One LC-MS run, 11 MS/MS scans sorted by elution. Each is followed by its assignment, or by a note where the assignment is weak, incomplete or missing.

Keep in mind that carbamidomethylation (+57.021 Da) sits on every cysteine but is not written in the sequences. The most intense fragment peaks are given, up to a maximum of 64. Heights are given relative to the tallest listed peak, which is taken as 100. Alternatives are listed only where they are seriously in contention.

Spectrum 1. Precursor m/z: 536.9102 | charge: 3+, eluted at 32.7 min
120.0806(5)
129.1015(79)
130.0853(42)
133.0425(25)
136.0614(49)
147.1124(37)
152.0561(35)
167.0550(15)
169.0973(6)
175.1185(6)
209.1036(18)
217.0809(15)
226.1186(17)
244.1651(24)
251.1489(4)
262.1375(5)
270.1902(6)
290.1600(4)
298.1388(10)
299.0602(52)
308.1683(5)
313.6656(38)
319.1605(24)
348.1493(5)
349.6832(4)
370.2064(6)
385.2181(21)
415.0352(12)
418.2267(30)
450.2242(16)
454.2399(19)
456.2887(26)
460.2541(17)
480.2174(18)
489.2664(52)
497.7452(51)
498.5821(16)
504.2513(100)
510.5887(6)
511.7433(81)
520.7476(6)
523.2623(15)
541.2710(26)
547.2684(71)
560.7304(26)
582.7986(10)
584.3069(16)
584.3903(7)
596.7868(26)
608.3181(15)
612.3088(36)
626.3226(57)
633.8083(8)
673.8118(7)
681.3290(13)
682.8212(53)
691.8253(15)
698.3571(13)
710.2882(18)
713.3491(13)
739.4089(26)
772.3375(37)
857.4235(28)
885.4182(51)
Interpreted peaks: y1 +K at 147.1124; y2 +D at 262.1375; y3 +G at 319.1605; y4 +V at 418.2267; y5 +A at 489.2664; y6 +H at 626.3226; y6^2 at 313.6656; y7 +L at 739.4089; y7^2 at 370.2064; y8^2 +C at 450.2242; b2 +RL at 270.1902; b3 +D at 385.2181; b6 +S(+79.97)SA at 710.2882; b9^2 +CLH at 560.7304; y1-18 at 129.1015; y1-17 at 130.0853; y6-18 at 608.3181; y10-17^2 at 520.7476; b4-98 at 454.2399; b5-98 at 541.2710; b6-98 at 612.3088; b7-98 at 772.3375; b8-98 at 885.4182; b9-98^2 at 511.7433; b10-98^2 at 547.2684; b11-98^2 at 596.7868; b13-98^2 at 682.8212; precursor-98^3 at 504.2513; internal HA at 209.1036; internal LH at 251.1489; internal HAV at 308.1683; C(cam) immonium at 133.0425
ID: RLDS(+79.97)SACLHAVGDK (prob. 0.80); alternatively RLDSS(+79.97)ACLHAVGDK (prob. 0.20)
Protein: Glutamine--fructose-6-phosphate aminotransferase [isomerizing] 2 (GFPT2, O94808)
Protein's organism: Homo sapiens

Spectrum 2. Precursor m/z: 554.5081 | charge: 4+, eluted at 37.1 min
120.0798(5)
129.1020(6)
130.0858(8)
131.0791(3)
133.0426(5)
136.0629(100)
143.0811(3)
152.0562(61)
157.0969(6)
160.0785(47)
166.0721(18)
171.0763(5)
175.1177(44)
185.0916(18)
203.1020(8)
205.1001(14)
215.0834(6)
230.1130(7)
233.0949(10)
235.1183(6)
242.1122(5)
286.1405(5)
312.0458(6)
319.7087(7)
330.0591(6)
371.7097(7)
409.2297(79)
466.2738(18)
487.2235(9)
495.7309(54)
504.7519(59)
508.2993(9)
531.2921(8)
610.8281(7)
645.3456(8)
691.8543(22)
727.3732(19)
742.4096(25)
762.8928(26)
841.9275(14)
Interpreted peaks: y1 +R at 175.1177; y3 +PH at 409.2297; y4 +V at 508.2993; y5 +H at 645.3456; y6 +P at 742.4096; y6^2 at 371.7097; b2 +MT at 233.0949; y9-98^2 at 531.2921; y12-98^2 at 691.8543; y13-98^2 at 727.3732; y14-98^2 at 762.8928; y16-98^2 at 841.9275; b2-18 at 215.0834; a2 at 205.1001; internal SAA at 230.1130
ID: MTTTSAAAYGTHLS(+79.97)PHVPHR (prob. 0.95)
Modifications: phosphorylation on S14
Protein: Integrin beta-4 (ITGB4, P16144)
Protein's organism: Homo sapiens

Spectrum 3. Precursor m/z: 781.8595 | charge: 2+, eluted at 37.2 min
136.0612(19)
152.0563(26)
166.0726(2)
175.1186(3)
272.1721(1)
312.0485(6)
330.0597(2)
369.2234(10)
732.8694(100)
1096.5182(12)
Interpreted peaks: y1 +R at 175.1186; y2 +P at 272.1721; y3 +P at 369.2234; b11-98 at 1096.5182; precursor-98^2 at 732.8694
ID: SAGAENPRPFS(+79.97)PPR (prob. 0.50); alternatively S(+79.97)AGAENPRPFSPPR (prob. 0.10)

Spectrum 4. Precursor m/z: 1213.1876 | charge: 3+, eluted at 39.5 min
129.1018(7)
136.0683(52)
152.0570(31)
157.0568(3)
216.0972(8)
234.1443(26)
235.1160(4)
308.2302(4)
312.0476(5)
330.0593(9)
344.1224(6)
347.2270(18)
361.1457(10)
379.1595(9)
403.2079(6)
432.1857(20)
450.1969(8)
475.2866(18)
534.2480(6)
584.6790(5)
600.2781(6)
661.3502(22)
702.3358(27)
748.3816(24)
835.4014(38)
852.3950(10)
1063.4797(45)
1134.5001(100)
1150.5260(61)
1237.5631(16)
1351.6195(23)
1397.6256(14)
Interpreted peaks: y2 +SK at 234.1443; y3 +L at 347.2270; y4 +Q at 475.2866; y6 +GE at 661.3502; y7 +S at 748.3816; y11 at 1150.5260; y12 +S at 1237.5631; b2 +QS at 216.0972; b3 +Y at 379.1595; b4 +A at 450.1969; b8 at 852.3950; y1-18 at 129.1018; b3-18 at 361.1457; b4-18 at 432.1857; b6-18 at 600.2781; b11-17 at 1134.5001; internal PH at 235.1160; internal PAPH at 403.2079; internal PHPMA at 534.2480
ID: QSYAPAPHPMAPPS(+79.97)PSTNSSSNNSSNNSSGEQLSK (prob. 0.55); alternatively QSYAPAPHPMAPPSPSTNSS(+79.97)SNNSSNNSSGEQLSK (prob. 0.10); alternatively QSYAPAPHPMAPPSPSTNS(+79.97)SSNNSSNNSSGEQLSK (prob. 0.05); alternatively QSYAPAPHPMAPPSPS(+79.97)TNSSSNNSSNNSSGEQLSK (prob. 0.05)

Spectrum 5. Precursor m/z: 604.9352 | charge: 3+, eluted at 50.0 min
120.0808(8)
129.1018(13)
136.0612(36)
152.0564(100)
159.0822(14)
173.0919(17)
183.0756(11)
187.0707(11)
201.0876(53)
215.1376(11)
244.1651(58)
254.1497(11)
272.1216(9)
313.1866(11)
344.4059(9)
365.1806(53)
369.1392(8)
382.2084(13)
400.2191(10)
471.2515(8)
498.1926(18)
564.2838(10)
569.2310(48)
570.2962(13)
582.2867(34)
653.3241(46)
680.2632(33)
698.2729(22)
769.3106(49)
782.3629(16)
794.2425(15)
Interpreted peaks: y2 +PK at 244.1651; y4 +SS(+79.97) at 498.1926; y5 +A at 569.2310; y6 +E at 698.2729; y7 +A at 769.3106; y1-18 at 129.1018; y3-98 at 313.1866; y4-98 at 400.2191; y5-98 at 471.2515; y6-18 at 680.2632; b3-18 at 254.1497; internal AEA at 272.1216
ID: ASLGSLEGEAEAEASS(+79.97)PK (prob. 0.85)
Modifications: phosphorylation on S16
Protein: Neuroblast differentiation-associated protein AHNAK (AHNAK, Q09666)
Protein's organism: Homo sapiens

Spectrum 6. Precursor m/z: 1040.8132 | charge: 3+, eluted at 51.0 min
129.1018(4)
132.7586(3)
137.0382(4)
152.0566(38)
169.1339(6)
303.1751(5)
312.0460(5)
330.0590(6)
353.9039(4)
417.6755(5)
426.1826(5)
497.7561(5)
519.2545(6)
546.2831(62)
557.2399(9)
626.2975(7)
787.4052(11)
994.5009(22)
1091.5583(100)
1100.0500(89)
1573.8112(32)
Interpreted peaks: y3 +AGR at 303.1751; y5 +SE at 519.2545; y9 at 994.5009; y9^2 at 497.7561; y10 +P at 1091.5583; y10^2 at 546.2831; y15 at 1573.8112; y15^2 at 787.4052; y21^2 at 1100.0500; internal PPAC at 426.1826; internal PALCD at 557.2399; internal PPACSL at 626.2975
ID: S(+79.97)PTPALCDPPACSLPVASQPPQHLSEAGR (prob. 0.45); alternatively SPT(+79.97)PALCDPPACSLPVASQPPQHLSEAGR (prob. 0.15)

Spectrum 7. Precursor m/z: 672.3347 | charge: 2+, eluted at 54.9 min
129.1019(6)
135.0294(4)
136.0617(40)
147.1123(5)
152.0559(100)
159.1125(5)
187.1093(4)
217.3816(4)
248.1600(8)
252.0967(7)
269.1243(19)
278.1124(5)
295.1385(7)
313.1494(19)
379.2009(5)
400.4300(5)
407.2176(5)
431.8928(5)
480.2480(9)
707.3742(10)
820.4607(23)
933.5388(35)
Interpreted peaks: y1 +K at 147.1123; y2 +T at 248.1600; y3 +M at 379.2009; y4 +T at 480.2480; y6 +NI at 707.3742; y7 +I at 820.4607; y8 +I at 933.5388; y1-18 at 129.1019; b3-98 at 313.1494
ID: TT(+79.97)QIINITMTK (prob. 0.50); alternatively T(+79.97)TQIINITMTK (prob. 0.50)
Protein: Nuclear mitotic apparatus protein 1 (NUMA1, Q14980)
Protein's organism: Homo sapiens

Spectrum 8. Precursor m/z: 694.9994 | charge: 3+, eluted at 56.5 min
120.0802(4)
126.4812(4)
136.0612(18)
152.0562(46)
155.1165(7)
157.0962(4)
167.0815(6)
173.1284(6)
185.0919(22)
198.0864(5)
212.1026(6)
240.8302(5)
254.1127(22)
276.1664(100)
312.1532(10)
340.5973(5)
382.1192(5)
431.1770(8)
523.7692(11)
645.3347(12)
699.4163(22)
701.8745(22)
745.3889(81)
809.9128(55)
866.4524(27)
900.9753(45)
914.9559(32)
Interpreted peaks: y2 +TR at 276.1664; y10^2 at 523.7692; y12^2 +SR at 645.3347; y13^2 +L at 701.8745; y14^2 +S at 745.3889; y15^2 +E at 809.9128; y16^2 +L at 866.4524; b2 +SP at 185.0919; b2-18 at 167.0815; b3-98 at 254.1127; a2 at 157.0962; F immonium at 120.0802
ID: SPS(+79.97)LESLSRPPSLGFGDTR (prob. 0.80); alternatively S(+79.97)PSLESLSRPPSLGFGDTR (prob. 0.10)
Protein: Cytospin-B (SPECC1, Q5M775)
Protein's organism: Homo sapiens

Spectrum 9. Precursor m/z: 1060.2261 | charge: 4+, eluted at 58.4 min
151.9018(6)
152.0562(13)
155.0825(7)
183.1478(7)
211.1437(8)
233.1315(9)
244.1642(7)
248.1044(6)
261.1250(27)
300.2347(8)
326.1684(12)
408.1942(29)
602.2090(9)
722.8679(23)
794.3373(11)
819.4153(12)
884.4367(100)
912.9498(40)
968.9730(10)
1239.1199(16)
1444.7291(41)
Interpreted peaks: y2 +PK at 244.1642; y8 at 819.4153; y14 at 1444.7291; y14^2 at 722.8679; y17^2 +PPE at 884.4367; y18^2 +G at 912.9498; y24^2 at 1239.1199; b2 +M(+15.99)L at 261.1250; b3 +F at 408.1942; a2 at 233.1315; internal GP at 155.0825; internal PL-28 at 183.1478; internal PL at 211.1437; internal PLD at 326.1684; internal PEEMD at 602.2090
ID: M(+15.99)LFS(+79.97)PEEMDLSQEQPLDAQQGPPEPAQESLSGSESKPK (prob. 0.40); alternatively M(+15.99)LFSPEEMDLS(+79.97)QEQPLDAQQGPPEPAQESLSGSESKPK (prob. 0.20)

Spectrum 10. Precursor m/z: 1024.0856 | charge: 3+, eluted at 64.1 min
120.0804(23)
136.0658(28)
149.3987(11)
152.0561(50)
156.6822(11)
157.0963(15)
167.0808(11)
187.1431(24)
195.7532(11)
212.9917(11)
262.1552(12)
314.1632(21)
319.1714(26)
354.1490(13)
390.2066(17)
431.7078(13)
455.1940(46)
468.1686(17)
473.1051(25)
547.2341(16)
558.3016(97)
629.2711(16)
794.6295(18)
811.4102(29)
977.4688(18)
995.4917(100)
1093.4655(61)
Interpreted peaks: y2 +SR at 262.1552; y3 +G at 319.1714; y4 +A at 390.2066; y6 +PA at 558.3016; y9^2 +PSS(+79.97) at 455.1940; y11 +PS at 1093.4655; y11^2 at 547.2341; y7-98^2 at 314.1632; y7-18^2 at 354.1490; y9-98 at 811.4102; y11-98 at 995.4917; a2 at 187.1431; F immonium at 120.0804
ID: TISIDENMEPS(+79.97)PTGDFYPSPSS(+79.97)PAAGSR (prob. 0.40); alternatively TIS(+79.97)IDENMEPSPTGDFYPSPSS(+79.97)PAAGSR (prob. 0.15); alternatively T(+79.97)ISIDENMEPSPTGDFYPSPSS(+79.97)PAAGSR (prob. 0.10); alternatively TISIDENMEPS(+79.97)PTGDFYPSPS(+79.97)SPAAGSR (prob. 0.05)

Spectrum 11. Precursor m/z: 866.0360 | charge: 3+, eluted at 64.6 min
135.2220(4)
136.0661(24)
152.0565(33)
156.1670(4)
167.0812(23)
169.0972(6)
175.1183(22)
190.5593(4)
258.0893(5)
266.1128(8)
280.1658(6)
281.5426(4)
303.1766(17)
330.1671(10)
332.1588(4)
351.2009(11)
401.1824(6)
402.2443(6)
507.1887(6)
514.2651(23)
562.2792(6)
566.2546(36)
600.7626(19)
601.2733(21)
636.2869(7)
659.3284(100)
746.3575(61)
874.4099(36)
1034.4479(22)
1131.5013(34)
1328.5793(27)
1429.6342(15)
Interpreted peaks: y1 +R at 175.1183; y2 +Q at 303.1766; y3 +V at 402.2443; y4 +C at 562.2792; y5 +P at 659.3284; y5^2 at 330.1671; y6 +S at 746.3575; y7 +Q at 874.4099; y8 +C at 1034.4479; y9 +P at 1131.5013; y9^2 at 566.2546; y10-98^2 at 600.7626; y11-98^2 at 636.2869; y12-98 at 1328.5793; y13-98 at 1429.6342; b3-98 at 280.1658; b4-98 at 351.2009; b5-98 at 514.2651; internal PA at 169.0972; internal PC at 258.0893; internal PAY at 332.1588
ID: LS(+79.97)PAYSLGSLTGAS(+79.97)PCQSPCVQR (prob. 0.90)
Modifications: phosphorylation on S2 and phosphorylation on S14
Protein: Pleckstrin homology-like domain family B member 1 (PHLDB1, Q86UU1)
Protein's organism: Homo sapiens

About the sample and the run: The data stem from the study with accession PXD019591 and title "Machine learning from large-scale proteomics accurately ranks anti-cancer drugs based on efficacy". The sample was sourced from Homo sapiens. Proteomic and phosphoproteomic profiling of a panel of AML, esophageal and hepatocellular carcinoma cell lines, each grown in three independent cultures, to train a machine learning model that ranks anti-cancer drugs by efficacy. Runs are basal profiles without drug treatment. Experimental condition: material: cancer cell line. Protein cleavage by trypsin. Tandem mass spectra were obtained on Q Exactive Plus.